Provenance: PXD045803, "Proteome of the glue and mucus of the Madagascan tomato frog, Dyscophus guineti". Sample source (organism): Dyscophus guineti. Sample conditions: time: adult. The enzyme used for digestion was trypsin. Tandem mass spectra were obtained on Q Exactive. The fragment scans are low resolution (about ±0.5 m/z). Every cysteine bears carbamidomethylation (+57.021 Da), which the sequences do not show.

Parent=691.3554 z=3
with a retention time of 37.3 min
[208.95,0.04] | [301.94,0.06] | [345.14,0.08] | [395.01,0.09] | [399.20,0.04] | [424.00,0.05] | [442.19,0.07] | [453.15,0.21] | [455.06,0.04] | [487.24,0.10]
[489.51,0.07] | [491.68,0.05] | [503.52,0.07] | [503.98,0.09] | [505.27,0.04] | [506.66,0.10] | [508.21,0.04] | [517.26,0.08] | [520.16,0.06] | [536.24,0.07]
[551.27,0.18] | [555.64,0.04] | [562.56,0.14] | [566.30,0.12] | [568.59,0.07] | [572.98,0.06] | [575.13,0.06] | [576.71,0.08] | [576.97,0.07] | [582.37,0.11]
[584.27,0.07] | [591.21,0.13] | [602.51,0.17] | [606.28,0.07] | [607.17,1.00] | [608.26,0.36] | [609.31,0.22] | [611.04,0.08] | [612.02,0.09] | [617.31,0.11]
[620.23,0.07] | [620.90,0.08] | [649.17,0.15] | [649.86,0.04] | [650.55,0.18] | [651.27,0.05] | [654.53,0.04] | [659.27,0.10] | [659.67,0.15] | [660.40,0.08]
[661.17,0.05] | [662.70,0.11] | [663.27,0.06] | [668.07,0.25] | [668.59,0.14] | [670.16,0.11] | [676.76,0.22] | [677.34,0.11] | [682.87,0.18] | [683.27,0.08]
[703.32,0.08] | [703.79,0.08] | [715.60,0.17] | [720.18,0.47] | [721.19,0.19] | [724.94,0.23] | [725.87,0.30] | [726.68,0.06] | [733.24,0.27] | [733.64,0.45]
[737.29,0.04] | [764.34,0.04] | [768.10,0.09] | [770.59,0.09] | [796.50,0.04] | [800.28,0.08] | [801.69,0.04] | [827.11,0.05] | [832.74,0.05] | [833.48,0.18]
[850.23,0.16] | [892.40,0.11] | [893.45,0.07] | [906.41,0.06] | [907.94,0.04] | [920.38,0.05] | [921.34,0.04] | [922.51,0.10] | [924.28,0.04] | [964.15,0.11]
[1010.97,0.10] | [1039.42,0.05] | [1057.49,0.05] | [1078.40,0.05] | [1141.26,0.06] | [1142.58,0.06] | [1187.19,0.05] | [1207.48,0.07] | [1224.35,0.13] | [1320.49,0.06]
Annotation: 395.01 -> y3 +TM[+15.9949]K | 607.17 -> y5 +PD | 720.18 -> y6 +I | 833.48 -> y7 +L | 920.38 -> y8 +S | 517.26 -> y9^2 +L | 591.21 -> y10^2 +F | 662.70 -> y12^2 +GS | 566.30 -> y15^3 +KPF | 503.98 -> b4 | 892.40 -> b8 | 1039.42 -> b9 +F | 520.16 -> b9^2 | 576.71 -> b10^2 +L | 620.23 -> b11^2 +S | 676.76 -> b12^2 +L | 733.64 -> b13^2 +I | 487.24 -> b4-NH3 | 584.27 -> b5-NH3 | 608.26 -> y5 M+1 | 721.19 -> y6 M+1 | 893.45 -> b8 M+1 | 921.34 -> y8 M+1
Possible peptides:
- FNNKPFGSFLSLIPDTM[+15.9949]K [99%]
Chemical formula: C96H146N22O27S; Calculated monoisotopic mass: 2071.0448 Da; Precursor error: -0.2 ppm; Intensity explained: 37%; Cleavages seen: 10 of 17; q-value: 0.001; Protein: PRIT domain-containing protein (A0AAU7BBB6); Position in protein: 2931-2948; Precursor neutral mass: 2071.044 Da